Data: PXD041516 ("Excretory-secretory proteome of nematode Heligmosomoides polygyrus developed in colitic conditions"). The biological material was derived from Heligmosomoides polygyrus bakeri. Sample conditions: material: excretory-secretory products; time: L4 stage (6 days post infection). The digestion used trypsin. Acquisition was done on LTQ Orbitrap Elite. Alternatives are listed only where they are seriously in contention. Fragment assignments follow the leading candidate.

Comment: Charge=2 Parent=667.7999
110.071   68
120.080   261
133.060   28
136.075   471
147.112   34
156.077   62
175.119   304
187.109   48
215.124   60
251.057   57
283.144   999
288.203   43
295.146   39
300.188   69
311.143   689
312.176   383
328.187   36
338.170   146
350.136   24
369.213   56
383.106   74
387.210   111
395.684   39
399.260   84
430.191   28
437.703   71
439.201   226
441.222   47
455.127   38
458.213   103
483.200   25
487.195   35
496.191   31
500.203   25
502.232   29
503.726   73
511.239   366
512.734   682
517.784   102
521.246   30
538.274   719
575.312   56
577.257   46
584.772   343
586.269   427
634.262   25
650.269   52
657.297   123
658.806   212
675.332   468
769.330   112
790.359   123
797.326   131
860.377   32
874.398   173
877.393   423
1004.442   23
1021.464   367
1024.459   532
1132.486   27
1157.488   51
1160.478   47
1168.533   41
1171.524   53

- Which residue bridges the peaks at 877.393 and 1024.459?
  Difference 147.066, in line with phenylalanine (F) (residue mass 147.068).

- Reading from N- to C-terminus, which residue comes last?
  Arginine, written R.

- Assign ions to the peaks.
  175.119: y1+ +R; 312.176: y2+ +H; 441.222: y3+ +E; 538.274: y4+ +P; 675.332: y5+ +H; 338.170: y5++; 790.359: y6+ +N[Deamidated]; 395.684: y6++; 877.393: y7+ +S; 439.201: y7++; 1024.459: y8+ +F; 512.734: y8++; 1171.524: y9+ +F; 586.269: y9++; 311.143: b2+ +YF; 458.213: b3+ +F; 797.326: b6+ +SN[Deamidated]H; 1160.478: b9+ +PEH; 521.246: y4-NH3+; 430.191: y7-H2O++; 503.726: y8-H2O++; 577.257: y9-H2O++; 283.144: a2+; 769.330: a6+; 1132.486: a9+; 295.146: int. FF; 350.136: int. FSN[Deamidated]; 487.195: int. FSN[Deamidated]H; 110.071: immonium H; 120.080: immonium F; 136.075: immonium Y

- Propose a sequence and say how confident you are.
  - YFFSN[Deamidated]HPEHR, confident

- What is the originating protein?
  GLOBIN domain-containing protein (HPBE_LOCUS15075, A0A183G1J6), residues 53 to 62.

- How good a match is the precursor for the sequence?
  That is an error of +0.9 ppm, since the calculated m/z is 667.7993.

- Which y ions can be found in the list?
  y1, y2, y3, y4, y5, y6, y7, y8 and y9.

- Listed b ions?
  b2, b3, b6 and b9.